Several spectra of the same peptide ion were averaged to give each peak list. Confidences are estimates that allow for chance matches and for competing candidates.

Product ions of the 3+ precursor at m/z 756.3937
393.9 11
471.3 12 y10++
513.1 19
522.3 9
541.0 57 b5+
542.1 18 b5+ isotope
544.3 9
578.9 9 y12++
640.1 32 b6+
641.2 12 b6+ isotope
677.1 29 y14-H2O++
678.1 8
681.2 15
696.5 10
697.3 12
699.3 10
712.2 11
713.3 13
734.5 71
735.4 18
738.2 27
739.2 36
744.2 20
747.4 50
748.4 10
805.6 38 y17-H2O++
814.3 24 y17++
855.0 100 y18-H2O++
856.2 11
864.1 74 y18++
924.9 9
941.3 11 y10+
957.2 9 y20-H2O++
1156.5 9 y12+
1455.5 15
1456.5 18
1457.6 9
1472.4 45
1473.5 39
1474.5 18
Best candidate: E(-18.01)PQGFVADATINTPNGVLVASGK (about even)

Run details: Organism: Escherichia coli. Fragmentation method: CID. Fragments were measured at unit resolution, so match them within 0.5 m/z.